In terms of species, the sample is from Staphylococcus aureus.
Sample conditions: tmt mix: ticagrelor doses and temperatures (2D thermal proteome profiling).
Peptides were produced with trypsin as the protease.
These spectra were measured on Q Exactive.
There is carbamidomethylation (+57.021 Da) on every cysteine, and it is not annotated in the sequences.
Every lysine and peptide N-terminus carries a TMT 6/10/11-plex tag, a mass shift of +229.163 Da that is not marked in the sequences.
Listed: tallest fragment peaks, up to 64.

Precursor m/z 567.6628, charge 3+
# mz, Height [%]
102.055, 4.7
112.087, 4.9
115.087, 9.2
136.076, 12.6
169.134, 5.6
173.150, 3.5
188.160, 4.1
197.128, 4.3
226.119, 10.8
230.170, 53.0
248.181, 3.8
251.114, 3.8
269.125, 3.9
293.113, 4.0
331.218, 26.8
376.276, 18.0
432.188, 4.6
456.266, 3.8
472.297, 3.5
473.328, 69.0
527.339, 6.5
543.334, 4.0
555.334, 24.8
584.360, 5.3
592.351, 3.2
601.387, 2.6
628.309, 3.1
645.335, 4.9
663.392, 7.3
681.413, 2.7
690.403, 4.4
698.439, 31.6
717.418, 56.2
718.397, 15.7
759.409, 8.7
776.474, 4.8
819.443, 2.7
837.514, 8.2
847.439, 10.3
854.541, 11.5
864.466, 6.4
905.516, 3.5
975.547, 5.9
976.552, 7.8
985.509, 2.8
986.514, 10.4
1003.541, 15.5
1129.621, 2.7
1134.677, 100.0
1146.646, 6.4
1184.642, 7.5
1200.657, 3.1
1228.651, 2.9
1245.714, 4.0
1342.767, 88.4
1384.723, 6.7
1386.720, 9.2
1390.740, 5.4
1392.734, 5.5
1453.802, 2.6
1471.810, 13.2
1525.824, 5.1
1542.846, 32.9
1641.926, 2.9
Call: EPVYERPQPK
Certainty: confident, 99%
Molecular formula: C72[13C]8H127N17[15N]2O21
Matched intensity: 59%
Residues whose order the peaks leave open: none
Fragment annotation:
y9	1342.77
y2	473.33
whole tag	230.17
y4	698.44
a1	331.22
b3	555.33
y1	376.28
b4	718.40
b6	1003.54
imm. Y	136.08
y5	854.54
int PQ	226.12
b6-NH3	986.51
b5	847.44
y5-NH3	837.51
a3	527.34
y7	1146.65
a6	975.55
int PV-CO	169.13
y3-NH3	584.36
imm. R-NH3	112.09
int PVYER	645.34
imm. E	102.06
a4	690.40
int PV	197.13
int YE	293.11
y8	1245.71
b2	456.27
a8	1200.66
b8	1228.65
y4-NH3	681.41
a5	819.44
y7-NH3	1129.62
y3	601.39